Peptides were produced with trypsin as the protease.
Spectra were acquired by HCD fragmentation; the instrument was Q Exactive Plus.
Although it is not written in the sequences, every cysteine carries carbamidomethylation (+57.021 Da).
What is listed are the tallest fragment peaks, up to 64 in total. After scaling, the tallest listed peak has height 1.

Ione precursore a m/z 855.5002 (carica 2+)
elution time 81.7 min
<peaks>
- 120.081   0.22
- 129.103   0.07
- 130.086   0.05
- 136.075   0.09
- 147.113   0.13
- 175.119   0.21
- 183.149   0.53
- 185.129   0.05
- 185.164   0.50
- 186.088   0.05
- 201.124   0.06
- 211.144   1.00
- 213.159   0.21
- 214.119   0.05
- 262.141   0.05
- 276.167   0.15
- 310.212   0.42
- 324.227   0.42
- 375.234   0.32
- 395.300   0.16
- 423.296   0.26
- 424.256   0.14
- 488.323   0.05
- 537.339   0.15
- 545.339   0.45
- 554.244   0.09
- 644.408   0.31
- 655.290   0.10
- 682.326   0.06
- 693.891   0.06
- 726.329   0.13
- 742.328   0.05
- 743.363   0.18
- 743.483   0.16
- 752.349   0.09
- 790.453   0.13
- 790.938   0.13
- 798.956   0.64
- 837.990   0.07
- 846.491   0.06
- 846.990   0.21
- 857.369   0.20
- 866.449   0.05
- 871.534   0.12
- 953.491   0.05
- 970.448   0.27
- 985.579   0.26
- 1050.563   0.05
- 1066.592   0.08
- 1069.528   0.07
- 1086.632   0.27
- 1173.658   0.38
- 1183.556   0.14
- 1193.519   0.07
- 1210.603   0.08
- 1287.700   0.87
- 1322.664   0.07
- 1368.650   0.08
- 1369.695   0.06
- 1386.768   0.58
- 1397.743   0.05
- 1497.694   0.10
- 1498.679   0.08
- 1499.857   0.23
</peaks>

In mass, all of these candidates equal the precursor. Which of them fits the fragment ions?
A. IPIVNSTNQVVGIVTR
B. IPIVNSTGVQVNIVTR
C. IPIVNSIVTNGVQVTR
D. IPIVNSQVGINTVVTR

Answer A: IPIVNSTNQVVGIVTR. Match counts for b and y ions: 21 for A, 16 for B, 14 for C and 14 for D.

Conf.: near certain, 99%
Identified fragments:
  211.144 b2
  1287.700 y12
  798.956 y15++
  1386.768 y13
  183.149 a2
  185.164 internal IV-CO
  545.339 y5
  324.227 b3
  310.212 internal PIV
  1173.658 y11
  375.234 y3
  644.408 y6
  1086.632 y10
  985.579 y9
  423.296 b4
  1499.857 y14
  175.119 y1
  846.990 p-NH3++
  213.159 internal IV
  743.483 y7
  395.300 a4
  537.339 b5
  276.167 y2
  424.256 internal PIVN
  871.534 y8
  1066.592 b10
  201.124 internal VT
  846.491 p-H2O++
  693.891 y13++
  488.323 y4
  214.119 internal VN